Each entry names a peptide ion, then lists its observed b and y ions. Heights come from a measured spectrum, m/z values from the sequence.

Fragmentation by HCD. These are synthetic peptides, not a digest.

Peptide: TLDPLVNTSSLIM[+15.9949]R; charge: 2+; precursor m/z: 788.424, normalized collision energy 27
175.119; 20 [y1]
215.139; 100 [b2]
322.154; 50 [y2]
330.166; 190 [b3]
427.219; 50 [b4]
435.238; 50 [y3]
540.303; 90 [b5]
548.323; 30 [y4]
623.845; 999 [y11^2]
635.354; 60 [y5]
639.371; 210 [b6]
681.358; 230 [y12^2]
722.387; 130 [y6]
753.414; 40 [b7]
823.434; 130 [y7]
854.462; 20 [b8]
937.477; 609 [y8]
1036.546; 270 [y9]
1149.630; 60 [y10]
1246.682; 230 [y11]
1361.709; 130 [y12]

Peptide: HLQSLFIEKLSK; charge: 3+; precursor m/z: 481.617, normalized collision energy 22
147.113; 500 [y1]
251.150; 333 [b2]
359.229; 333 [y6^2]
432.763; 666 [y7^2]
466.241; 666 [b4]
579.325; 999 [b5]
596.850; 333 [y10^2]
604.366; 833 [y5]
605.353; 333 [b10^2]
648.869; 166 [b11^2]
653.392; 333 [y11^2]
717.451; 666 [y6]
726.393; 666 [b6]
864.519; 500 [y7]

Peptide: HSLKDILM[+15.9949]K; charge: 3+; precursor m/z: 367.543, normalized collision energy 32
147.113; 260 [y1]
225.098; 999 [b2]
233.642; 30 [b4^2]
260.662; 10 [y4^2]
291.156; 490 [b5^2]
294.148; 440 [y2]
338.182; 250 [b3]
347.698; 140 [b6^2]
382.223; 40 [y6^2]
404.240; 20 [b7^2]
407.232; 430 [y3]
466.277; 90 [b4]
482.281; 10 [y8^2]
520.316; 80 [y4]
581.304; 150 [b5]
635.343; 100 [y5]
694.388; 70 [b6]
763.438; 30 [y6]

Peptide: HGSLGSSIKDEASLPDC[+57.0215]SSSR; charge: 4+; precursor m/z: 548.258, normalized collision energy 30
175.119; 10 [y1]
195.088; 60 [b2]
282.120; 30 [b3]
298.626; 20 [y5^2]
349.183; 50 [y3]
395.204; 50 [b4]
404.666; 999 [y7^2]
423.874; 10 [b13^3]
436.215; 140 [y4]
452.225; 30 [b5]
461.208; 30 [y8^2]
491.751; 50 [b10^2]
539.257; 110 [b6]
556.273; 60 [b11^2]
591.791; 80 [b12^2]
596.246; 320 [y5]
626.289; 290 [b7]
635.307; 150 [b13^2]
691.849; 80 [b14^2]
711.273; 320 [y6]
739.373; 220 [b8]
740.376; 80 [b15^2]
808.325; 659 [y7]
867.468; 30 [b9]
982.495; 30 [b10]

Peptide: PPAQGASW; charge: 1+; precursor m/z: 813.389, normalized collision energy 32
195.113; 240 [b2]
266.150; 480 [b3]
292.129; 170 [y2]
394.208; 999 [b4]
451.230; 210 [b5]
522.267; 639 [b6]
548.246; 210 [y5]
609.299; 390 [b7]
716.336; 849 [y7]

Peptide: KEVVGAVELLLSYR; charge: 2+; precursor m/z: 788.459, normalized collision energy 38
175.119; 170 [y1]
258.145; 190 [b2]
338.182; 50 [y2]
342.208; 40 [b7^2]
357.213; 260 [b3]
425.214; 100 [y3]
456.282; 80 [b4]
513.303; 20 [b5]
538.298; 90 [y4]
584.340; 70 [b6]
651.382; 110 [y5]
683.409; 30 [b7]
764.466; 220 [y6]
812.451; 20 [b8]
893.509; 230 [y7]
925.535; 10 [b9]
992.578; 240 [y8]
1063.615; 200 [y9]
1120.636; 999 [y10]
1219.704; 589 [y11]
1318.773; 350 [y12]
1447.816; 200 [y13]

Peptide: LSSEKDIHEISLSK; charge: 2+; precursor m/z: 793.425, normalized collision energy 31
147.113; 250 [y1]
201.123; 250 [b2]
234.145; 916 [y2]
347.229; 250 [y3]
417.198; 166 [b4]
434.261; 833 [y4]
455.735; 83 [b8^2]
520.256; 500 [b9^2]
545.293; 83 [b5]
547.345; 416 [y5]
576.798; 333 [b10^2]
585.330; 333 [y10^2]
620.314; 500 [b11^2]
649.851; 166 [y11^2]
660.320; 416 [b6]
676.388; 416 [y6]
676.856; 83 [b12^2]
693.367; 916 [y12^2]
720.372; 250 [b13^2]
736.883; 999 [y13^2]
773.404; 333 [b7]
813.446; 749 [y7]
910.463; 250 [b8]
926.531; 333 [y8]
1039.505; 416 [b9]
1041.557; 749 [y9]
1152.589; 500 [b10]
1169.652; 333 [y10]
1239.622; 250 [b11]
1352.706; 166 [b12]
1385.727; 166 [y12]
1439.738; 83 [b13]

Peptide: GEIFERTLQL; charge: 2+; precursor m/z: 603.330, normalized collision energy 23
132.102; 130 [y1]
187.071; 400 [b2]
260.160; 500 [y2]
300.155; 490 [b3]
373.245; 50 [y3]
417.211; 20 [b7^2]
447.224; 90 [b4]
453.756; 80 [y7^2]
473.753; 170 [b8^2]
510.298; 340 [y8^2]
537.783; 749 [b9^2]
576.266; 50 [b5]
630.393; 210 [y5]
732.367; 130 [b6]
759.436; 440 [y6]
833.415; 170 [b7]
906.504; 999 [y7]
946.499; 899 [b8]
1019.588; 220 [y8]
1074.558; 210 [b9]

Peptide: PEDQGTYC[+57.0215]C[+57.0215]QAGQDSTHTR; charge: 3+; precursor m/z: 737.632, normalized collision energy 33
175.119; 100 [y1]
207.116; 50 [y3^2]
227.103; 210 [b2]
276.167; 170 [y2]
301.156; 60 [y5^2]
342.130; 320 [b3]
358.670; 40 [y6^2]
413.226; 150 [y3]
422.699; 20 [y7^2]
451.210; 130 [y8^2]
470.188; 160 [b4]
486.728; 60 [y9^2]
514.273; 130 [y4]
527.210; 60 [b5]
550.758; 20 [y10^2]
601.305; 360 [y5]
628.257; 230 [b6]
630.773; 80 [y11^2]
710.788; 100 [y12^2]
716.332; 450 [y6]
791.321; 210 [b7]
792.320; 130 [y13^2]
842.844; 40 [y14^2]
844.391; 190 [y7]
871.354; 100 [y15^2]
901.412; 999 [y8]
951.351; 130 [b8]
968.365; 20 [b17^2]
972.449; 679 [y9]
992.897; 80 [y17^2]
1057.419; 50 [y18^2]
1100.508; 140 [y10]
1111.382; 30 [b9]
1239.441; 40 [b10]
1260.539; 100 [y11]
1420.569; 50 [y12]

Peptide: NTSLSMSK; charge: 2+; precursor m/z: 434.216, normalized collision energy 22
147.113; 40 [y1]
216.098; 390 [b2]
234.145; 100 [y2]
303.130; 10 [b3]
365.185; 60 [y3]
377.194; 80 [y7^2]
452.217; 240 [y4]
565.301; 250 [y5]
652.333; 999 [y6]
753.381; 130 [y7]